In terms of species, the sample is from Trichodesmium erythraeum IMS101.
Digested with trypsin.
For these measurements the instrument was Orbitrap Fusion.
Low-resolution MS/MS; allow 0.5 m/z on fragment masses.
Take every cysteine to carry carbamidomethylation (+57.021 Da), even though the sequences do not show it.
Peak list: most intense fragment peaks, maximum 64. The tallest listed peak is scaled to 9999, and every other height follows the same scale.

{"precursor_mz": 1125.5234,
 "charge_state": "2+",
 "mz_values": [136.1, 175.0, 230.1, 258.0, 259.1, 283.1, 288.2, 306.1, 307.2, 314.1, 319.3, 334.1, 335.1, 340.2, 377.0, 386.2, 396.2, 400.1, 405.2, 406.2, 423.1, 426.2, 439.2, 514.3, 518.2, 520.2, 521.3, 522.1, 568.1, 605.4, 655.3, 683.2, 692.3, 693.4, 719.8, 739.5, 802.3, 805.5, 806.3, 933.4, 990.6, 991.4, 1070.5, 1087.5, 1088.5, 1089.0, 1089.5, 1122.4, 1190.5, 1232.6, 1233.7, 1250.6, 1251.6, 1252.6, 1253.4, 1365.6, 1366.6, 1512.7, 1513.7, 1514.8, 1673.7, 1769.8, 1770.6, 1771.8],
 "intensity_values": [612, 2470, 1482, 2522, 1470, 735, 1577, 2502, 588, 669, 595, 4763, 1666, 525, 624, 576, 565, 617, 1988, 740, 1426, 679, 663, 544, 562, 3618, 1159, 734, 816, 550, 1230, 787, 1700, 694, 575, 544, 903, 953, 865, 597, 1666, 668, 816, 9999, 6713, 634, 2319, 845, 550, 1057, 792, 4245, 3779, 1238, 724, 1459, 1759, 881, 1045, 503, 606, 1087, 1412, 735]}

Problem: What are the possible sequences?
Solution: FWFPCFDYPGQLSTSEIR
Confidence in the match: near certain, 99%
Next best: none

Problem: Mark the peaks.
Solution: 175.0 = y1, 288.2 = y2, 605.4 = y5, 692.3 = y6, 805.5 = y7, 933.4 = y8, 990.6 = y9, 1087.5 = y10, 1250.6 = y11, 1365.6 = y12, 683.2 = y12(2+), 1512.7 = y13, 1769.8 = y15, 334.1 = b2, 400.1 = y3-NH3, 1070.5 = y10-NH3, 1232.6 = y11-H2O, 306.1 = a2, 136.1 = Y immonium, 693.4 = y6 iso1, 991.4 = y9 iso1, 1088.5 = y10 iso1, 1251.6 = y11 iso1, 1770.6 = y15 iso1

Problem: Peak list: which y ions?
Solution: y1, y2, y5, y6, y7, y8, y9, y10, y11, y12, y13 and y15.

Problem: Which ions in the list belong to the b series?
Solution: b2.